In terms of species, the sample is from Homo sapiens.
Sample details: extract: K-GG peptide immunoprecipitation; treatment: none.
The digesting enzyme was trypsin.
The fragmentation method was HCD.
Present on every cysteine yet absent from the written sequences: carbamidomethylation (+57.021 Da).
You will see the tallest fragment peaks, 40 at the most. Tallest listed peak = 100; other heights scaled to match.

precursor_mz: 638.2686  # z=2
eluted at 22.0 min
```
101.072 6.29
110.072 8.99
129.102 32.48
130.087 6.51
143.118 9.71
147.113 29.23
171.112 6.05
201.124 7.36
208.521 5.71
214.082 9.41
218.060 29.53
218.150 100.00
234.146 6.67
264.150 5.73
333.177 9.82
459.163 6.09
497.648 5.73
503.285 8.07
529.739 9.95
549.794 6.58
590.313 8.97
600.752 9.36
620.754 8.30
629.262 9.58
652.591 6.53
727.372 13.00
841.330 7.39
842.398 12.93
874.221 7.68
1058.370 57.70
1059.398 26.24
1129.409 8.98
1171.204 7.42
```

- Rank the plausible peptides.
  GCSEDHSGLDAK
Confidence in the match: 0.99

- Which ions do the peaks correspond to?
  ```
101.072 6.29 ?
110.072 8.99 H immonium
129.102 32.48 y1-H2O+
130.087 6.51 y1-NH3+
143.118 9.71 internal GL-CO
147.113 29.23 y1+
171.112 6.05 internal GL
201.124 7.36 y2-NH3+
208.521 5.71 ?
214.082 9.41 ?
218.060 29.53 b2+
218.150 100.00 y2+
234.146 6.67 ?
264.150 5.73 ?
333.177 9.82 y3+
459.163 6.09 ?
497.648 5.73 ?
503.285 8.07 y5+
529.739 9.95 y10++
549.794 6.58 ?
590.313 8.97 y6+
600.752 9.36 y11-H2O++
620.754 8.30 ?
629.262 9.58 precursor-H2O++
652.591 6.53 ?
727.372 13.00 y7+
841.330 7.39 ?
842.398 12.93 y8+
874.221 7.68 ?
1058.370 57.70 b10+
1059.398 26.24 ?
1129.409 8.98 b11+
1171.204 7.42 ?
```

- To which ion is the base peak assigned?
  The peak at m/z 218.150 belongs to y2+, i.e. the last 2 residues (AK), charge 1+.

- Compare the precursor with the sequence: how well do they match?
  Since the calculated m/z is 638.2671, the error works out to +2.3 ppm.